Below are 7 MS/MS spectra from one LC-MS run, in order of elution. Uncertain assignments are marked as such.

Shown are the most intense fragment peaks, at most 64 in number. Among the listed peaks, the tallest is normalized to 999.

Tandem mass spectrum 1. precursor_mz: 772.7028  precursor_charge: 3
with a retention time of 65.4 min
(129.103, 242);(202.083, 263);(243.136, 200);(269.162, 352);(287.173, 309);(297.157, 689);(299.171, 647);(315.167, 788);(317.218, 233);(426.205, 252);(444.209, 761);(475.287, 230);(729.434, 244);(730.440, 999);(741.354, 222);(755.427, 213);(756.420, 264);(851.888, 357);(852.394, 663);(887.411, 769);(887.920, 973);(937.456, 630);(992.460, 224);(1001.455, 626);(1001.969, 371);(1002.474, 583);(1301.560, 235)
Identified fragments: y3 (317.22); y7 (741.35); y16^2+ (851.89); b2 (202.08); b3 (315.17); b4 (444.21); b9 (887.41); y1-H2O (129.10); y8-NH3 (852.39); y19-H2O^2+ (992.46); b3-H2O (297.16); b4-H2O (426.21); a3 (287.17); internal-IE (243.14)
First choice: [Carbamyl]-GTIEVAGTDKETTTQGHDDLGK - doubtful, 35%; alternatively something unlisted - leaning, 65%

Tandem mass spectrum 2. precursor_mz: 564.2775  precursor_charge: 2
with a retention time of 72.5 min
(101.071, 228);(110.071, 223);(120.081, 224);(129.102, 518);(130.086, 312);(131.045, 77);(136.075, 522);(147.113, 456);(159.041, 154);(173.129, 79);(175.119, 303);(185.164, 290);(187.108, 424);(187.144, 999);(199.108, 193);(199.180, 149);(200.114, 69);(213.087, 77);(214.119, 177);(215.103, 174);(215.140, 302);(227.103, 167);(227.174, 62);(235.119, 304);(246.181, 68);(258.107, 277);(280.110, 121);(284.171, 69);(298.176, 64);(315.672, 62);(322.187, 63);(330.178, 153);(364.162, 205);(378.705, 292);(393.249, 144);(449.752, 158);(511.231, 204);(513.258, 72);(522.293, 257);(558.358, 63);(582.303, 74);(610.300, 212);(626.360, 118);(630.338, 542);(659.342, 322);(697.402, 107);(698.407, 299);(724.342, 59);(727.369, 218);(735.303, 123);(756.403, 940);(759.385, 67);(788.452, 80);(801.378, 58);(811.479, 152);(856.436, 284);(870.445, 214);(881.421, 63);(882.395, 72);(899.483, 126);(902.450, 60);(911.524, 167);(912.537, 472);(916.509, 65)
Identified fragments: y1 (147.11); y2 (246.18); y3 (393.25); y4 (522.29); y5 (659.34); y5^2+ (330.18); y6 (756.40); y6^2+ (378.71); y7 (870.45); b1 (159.04); b2 (258.11); b6 (735.30); y1-H2O (129.10); y1-NH3 (130.09); a1 (131.05); internal-PHE (364.16); internal-PHEF (511.23); internal-PHEFV (610.30); immonium H (110.07); immonium F (120.08)
First choice: [Carbamyl]-DVNPHEFVK - fairly confident, 85%; alternatively something unlisted - doubtful, 15%
Molecular formula: C50H74N14O16 | Share of listed intensity explained: 39% | Backbone bonds with an ion: 8 of 8

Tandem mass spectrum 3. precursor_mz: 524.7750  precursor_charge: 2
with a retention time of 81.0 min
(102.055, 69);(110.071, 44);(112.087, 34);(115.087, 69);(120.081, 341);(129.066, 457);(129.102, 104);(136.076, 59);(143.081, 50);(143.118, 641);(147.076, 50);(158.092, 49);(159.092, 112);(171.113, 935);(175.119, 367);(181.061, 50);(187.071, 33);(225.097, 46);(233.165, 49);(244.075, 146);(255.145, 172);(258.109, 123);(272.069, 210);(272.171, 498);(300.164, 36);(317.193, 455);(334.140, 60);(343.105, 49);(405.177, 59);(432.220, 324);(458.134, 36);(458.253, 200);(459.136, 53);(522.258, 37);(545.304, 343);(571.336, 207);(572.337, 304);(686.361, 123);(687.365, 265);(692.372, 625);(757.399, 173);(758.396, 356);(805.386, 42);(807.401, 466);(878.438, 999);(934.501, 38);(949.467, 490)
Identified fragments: none
First choice: no peptide assigned

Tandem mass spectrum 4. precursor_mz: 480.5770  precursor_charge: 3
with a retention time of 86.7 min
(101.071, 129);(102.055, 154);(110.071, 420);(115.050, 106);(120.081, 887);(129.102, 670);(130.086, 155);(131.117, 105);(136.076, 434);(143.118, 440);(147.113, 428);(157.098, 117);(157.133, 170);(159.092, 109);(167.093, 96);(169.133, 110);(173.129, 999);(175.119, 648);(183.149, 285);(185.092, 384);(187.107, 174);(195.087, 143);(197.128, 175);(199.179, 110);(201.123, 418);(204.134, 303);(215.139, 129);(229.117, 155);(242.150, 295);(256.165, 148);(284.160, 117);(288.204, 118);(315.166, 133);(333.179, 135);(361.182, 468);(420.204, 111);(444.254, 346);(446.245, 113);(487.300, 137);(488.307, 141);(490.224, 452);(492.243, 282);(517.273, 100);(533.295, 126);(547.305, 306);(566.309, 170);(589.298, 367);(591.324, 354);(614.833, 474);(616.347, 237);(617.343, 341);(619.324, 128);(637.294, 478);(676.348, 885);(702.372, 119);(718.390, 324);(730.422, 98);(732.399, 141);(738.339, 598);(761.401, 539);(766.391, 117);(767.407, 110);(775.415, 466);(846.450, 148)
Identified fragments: none
First choice: not identified

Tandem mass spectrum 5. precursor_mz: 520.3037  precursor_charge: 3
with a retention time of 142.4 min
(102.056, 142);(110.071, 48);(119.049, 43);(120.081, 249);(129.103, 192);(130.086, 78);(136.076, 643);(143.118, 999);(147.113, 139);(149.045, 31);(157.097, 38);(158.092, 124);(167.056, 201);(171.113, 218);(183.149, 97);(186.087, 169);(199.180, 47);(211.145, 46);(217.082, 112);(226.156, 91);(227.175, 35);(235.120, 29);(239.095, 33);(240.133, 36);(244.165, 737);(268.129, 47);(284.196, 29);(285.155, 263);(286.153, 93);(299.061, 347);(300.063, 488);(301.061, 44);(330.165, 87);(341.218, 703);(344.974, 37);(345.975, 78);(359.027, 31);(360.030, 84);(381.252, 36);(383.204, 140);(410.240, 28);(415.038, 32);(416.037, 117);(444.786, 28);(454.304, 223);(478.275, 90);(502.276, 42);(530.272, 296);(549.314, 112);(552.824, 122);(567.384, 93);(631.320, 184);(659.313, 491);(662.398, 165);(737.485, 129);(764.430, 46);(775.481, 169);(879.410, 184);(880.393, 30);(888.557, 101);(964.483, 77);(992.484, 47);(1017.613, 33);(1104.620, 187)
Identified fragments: y1 (147.11); y2 (244.17); y3 (341.22); y3^2+ (171.11); y4 (454.30); y1-H2O (129.10); y1-NH3 (130.09); y2-H2O (226.16); immonium E (102.06); immonium F (120.08)
First choice: SLFERAISLSLPPK isolated at M+1 - doubtful, 30%; alternatively something unlisted - leaning, 70%

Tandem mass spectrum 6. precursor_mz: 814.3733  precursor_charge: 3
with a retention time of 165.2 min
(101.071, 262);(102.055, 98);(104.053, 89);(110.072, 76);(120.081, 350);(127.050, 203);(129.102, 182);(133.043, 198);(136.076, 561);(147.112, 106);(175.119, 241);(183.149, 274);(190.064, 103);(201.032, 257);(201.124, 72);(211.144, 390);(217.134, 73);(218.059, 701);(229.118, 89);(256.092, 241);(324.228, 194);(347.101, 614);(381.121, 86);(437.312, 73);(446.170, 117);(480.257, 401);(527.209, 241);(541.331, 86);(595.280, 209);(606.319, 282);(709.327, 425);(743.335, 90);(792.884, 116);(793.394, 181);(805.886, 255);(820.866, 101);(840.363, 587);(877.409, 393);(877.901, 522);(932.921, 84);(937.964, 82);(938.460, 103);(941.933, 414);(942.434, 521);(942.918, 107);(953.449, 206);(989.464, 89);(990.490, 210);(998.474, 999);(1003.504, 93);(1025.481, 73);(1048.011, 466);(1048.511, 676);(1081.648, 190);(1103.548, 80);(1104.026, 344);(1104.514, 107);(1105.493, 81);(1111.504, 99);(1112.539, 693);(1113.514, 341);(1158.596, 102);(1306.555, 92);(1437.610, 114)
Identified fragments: y1 (175.12); y4 (480.26); y5 (595.28); y6 (709.33); y7 (840.36); y8 (953.45); y14^2+ (820.87); y15^2+ (877.41); y16^2+ (941.93); y17^2+ (998.47); y18^2+ (1048.01); y19^2+ (1112.54); b2 (218.06); b3 (347.10); b4 (446.17); b19^2+ (1105.49); y16-H2O^2+ (932.92); y17-H2O^2+ (989.46); y19-NH3^2+ (1104.03); a2 (190.06); internal-SL (201.12); internal-EV (229.12); immonium E (102.06); immonium M (104.05); immonium F (120.08); immonium C(cam) (133.04); y16^2+ isotope (942.43); y18^2+ isotope (1048.51)
First choice: GC[Carbamidomethyl]EVIEIRD[Methyl]EEGSLMNDFTGR - doubtful, 35%; alternatively GC[Carbamidomethyl]EVIEIR[Methyl]DEEGSLMNDFTGR - doubtful, 20%; alternatively GC[Carbamidomethyl]EVIEIRDE[Methyl]EGSLMNDFTGR - doubtful, 15%; alternatively GC[Carbamidomethyl]EVIEIRDEE[Methyl]GSLMNDFTGR - doubtful, 15%
The doubt is over which residue is modified.

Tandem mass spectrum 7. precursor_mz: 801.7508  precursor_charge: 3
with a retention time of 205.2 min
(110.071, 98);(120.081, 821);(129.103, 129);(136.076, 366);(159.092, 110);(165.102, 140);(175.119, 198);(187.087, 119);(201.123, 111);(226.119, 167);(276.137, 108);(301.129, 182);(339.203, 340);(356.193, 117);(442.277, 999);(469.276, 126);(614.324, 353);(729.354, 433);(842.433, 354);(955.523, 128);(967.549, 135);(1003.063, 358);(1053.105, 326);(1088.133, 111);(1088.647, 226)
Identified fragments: y1 (175.12); y4 (442.28); y7 (729.35); y8 (842.43); y9 (955.52); b2 (276.14); b5 (614.32); internal-QP (226.12); internal-PQL (339.20); immonium F (120.08); immonium Y (136.08)
First choice: FQPQLIVYNAGTDILDGDPLGR isolated at M+1 - fairly confident, 90%
Molecular formula: C108H168N28O34 | Share of listed intensity explained: 65% | Backbone bonds with an ion: 7 of 21

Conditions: The proteins had been digested by trypsin. Instrument for these spectra: Q Exactive.